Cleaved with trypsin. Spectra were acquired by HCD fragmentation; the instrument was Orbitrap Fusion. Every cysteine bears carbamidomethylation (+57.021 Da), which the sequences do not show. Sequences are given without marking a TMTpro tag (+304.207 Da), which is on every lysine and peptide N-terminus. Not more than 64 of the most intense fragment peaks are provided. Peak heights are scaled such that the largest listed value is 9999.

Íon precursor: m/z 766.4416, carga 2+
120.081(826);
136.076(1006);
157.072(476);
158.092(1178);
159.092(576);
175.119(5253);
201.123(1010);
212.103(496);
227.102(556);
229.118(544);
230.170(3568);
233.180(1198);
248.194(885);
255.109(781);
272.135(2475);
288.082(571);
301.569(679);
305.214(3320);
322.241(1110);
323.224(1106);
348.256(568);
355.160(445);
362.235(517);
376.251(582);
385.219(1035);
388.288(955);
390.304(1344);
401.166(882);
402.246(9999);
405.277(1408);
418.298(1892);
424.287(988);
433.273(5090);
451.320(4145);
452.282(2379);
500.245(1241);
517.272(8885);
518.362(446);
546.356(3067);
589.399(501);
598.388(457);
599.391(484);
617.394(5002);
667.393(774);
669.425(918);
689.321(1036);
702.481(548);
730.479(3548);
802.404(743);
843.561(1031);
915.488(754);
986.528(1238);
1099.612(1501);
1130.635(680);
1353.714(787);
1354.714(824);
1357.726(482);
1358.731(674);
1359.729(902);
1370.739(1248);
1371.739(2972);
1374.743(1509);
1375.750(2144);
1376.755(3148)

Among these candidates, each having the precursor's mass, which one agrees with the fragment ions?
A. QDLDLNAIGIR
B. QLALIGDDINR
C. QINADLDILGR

B, sequence QLALIGDDINR. Matched b and y fragment ions: 3 for A, 14 for B and 5 for C.

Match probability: 99%
Annotation: y1 = 175.119; y3 = 402.246; y4 = 517.272; y6 = 689.321; y7 = 802.404; y8 = 915.488; y9 = 986.528; y10 = 1099.612; b1 = 433.273; b2 = 546.356; b3 = 617.394; b4 = 730.479; b5 = 843.561; b8 = 1130.635; y1-NH3 = 158.092; y2-NH3 = 272.135; y3-NH3 = 385.219; y4-NH3 = 500.245; a1 = 405.277; a2 = 518.362; a3 = 589.399; a4 = 702.481; DI-CO internal = 201.123; DI internal = 229.118; GDD internal = 288.082; IGDD internal = 401.166; cleaved tag = 305.214